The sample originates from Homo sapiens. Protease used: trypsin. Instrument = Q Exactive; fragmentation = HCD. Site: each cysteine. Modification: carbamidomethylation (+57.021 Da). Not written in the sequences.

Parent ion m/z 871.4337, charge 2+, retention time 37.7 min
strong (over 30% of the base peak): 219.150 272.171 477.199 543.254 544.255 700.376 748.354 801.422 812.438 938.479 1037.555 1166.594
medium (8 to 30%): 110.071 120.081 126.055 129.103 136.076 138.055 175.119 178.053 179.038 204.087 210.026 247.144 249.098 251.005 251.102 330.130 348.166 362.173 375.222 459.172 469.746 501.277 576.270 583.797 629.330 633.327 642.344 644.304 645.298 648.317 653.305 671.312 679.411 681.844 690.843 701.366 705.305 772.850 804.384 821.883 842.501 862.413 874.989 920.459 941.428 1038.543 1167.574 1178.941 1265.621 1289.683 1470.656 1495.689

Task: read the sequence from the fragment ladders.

Precursor m/z 871.4337 at 2+ works out to 1740.853 Da neutral mass.

y-ion series, C-terminus onward, starting at 19.018 (water plus a proton):
y1 175.119: +156.101 = R
y2 272.171: +97.052 = P
y4 501.277: +229.106 = a gap that may be Q + T (this step gives no order)
y5 629.330: +128.053 = Q
y6 700.376: +71.046 = A
y7 801.422: +101.046 = T
y8 938.479: +137.057 = H
y9 1037.555: +99.076 = V
y10 1166.594: +129.039 = E
From: last y ion; to: whole peptide (MH+); difference: 575.27 = unidentified residues

b ions: N-terminus first, starting mass one proton (1.007):
b2 247.144: +246.137 = a gap that may be F + V (this step gives no order)
b3 362.173: +115.029 = D
b4 477.199: +115.026 = D
b5 576.270: +99.071 = V
b6 705.305: +129.035 = E
b7 804.384: +99.079 = V
b8 941.428: +137.044 = H

What the steps support is [246.137 Da]DDVEVHTAQ[229.106 Da]PR; they leave the rest open.

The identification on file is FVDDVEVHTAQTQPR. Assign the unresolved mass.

- FV: calculated 246.137, observed 246.137
- TQ: calculated 229.106, observed 229.106
The whole peptide comes to 1740.843 Da, against 1740.853 measured.

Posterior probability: 0.99
Fragment annotation:
175.12  y1
272.17  y2
501.28  y4
629.33  y5
700.38  y6
801.42  y7
938.48  y8
469.75  y8++
1037.56  y9
1166.59  y10
583.80  y10++
633.33  y11++
690.84  y12++
1495.69  y13
748.35  y13++
247.14  b2
362.17  b3
477.20  b4
576.27  b5
705.31  b6
804.38  b7
941.43  b8
920.46  y8-H2O
681.84  y12-H2O++
219.15  a2
862.41  parent-H2O++
330.13  internal-VDD
459.17  internal-DDVE
110.07  immonium H
120.08  immonium F